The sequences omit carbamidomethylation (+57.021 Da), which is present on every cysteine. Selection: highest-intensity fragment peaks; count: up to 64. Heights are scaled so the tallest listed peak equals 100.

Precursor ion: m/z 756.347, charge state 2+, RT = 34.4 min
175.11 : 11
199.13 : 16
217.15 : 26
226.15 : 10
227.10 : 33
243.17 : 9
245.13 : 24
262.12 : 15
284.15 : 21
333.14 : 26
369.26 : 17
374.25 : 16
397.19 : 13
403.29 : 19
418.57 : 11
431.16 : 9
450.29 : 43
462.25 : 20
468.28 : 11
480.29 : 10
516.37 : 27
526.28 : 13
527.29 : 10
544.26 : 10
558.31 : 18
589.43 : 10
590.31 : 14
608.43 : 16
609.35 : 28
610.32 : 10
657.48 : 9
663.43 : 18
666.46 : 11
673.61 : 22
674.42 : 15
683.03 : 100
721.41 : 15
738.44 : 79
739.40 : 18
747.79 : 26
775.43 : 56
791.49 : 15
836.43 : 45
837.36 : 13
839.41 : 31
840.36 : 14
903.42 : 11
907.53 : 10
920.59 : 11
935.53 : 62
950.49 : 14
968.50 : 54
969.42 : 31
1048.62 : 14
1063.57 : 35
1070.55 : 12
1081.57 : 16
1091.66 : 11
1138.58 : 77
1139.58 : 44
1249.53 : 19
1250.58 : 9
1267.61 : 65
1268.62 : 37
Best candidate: FPEGIETEFEADK
Posterior probability: 99%
Modifications: none
Chemical formula: C68H98N14O25
Share of listed intensity explained: 57%
Cleavages seen: 11 of 12
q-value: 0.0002
Observed mass: 1510.679 Da
Peak annotations:
175.11 : 11 none
199.13 : 16 none
217.15 : 26 a2
226.15 : 10 none
227.10 : 33 b2-H2O
243.17 : 9 none
245.13 : 24 b2
262.12 : 15 y2
284.15 : 21 none
333.14 : 26 y3
369.26 : 17 none
374.25 : 16 b3
397.19 : 13 none
403.29 : 19 a4
418.57 : 11 none
431.16 : 9 b4
450.29 : 43 none
462.25 : 20 y4
468.28 : 11 none
480.29 : 10 none
516.37 : 27 a5
526.28 : 13 b5-H2O
527.29 : 10 none
544.26 : 10 b5
558.31 : 18 none
589.43 : 10 none
590.31 : 14 none
608.43 : 16 none
609.35 : 28 y5
610.32 : 10 y5 13C
657.48 : 9 none
663.43 : 18 none
666.46 : 11 none
673.61 : 22 none
674.42 : 15 none
683.03 : 100 y12 2+
721.41 : 15 none
738.44 : 79 y6
739.40 : 18 y6 13C
747.79 : 26 none
775.43 : 56 none
791.49 : 15 none
836.43 : 45 none
837.36 : 13 none
839.41 : 31 y7
840.36 : 14 y7 13C
903.42 : 11 b8
907.53 : 10 none
920.59 : 11 none
935.53 : 62 none
950.49 : 14 y8-H2O
968.50 : 54 y8
969.42 : 31 y8 13C
1048.62 : 14 none
1063.57 : 35 none
1070.55 : 12 none
1081.57 : 16 y9
1091.66 : 11 none
1138.58 : 77 y10
1139.58 : 44 y10 13C
1249.53 : 19 none
1250.58 : 9 none
1267.61 : 65 y11
1268.62 : 37 y11 13C

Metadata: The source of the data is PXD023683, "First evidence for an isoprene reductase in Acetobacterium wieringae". Peptides were produced with trypsin as the protease. Acquisition: HCD on Orbitrap Fusion Lumos. Fragments were measured at unit resolution, so match them within 0.5 m/z.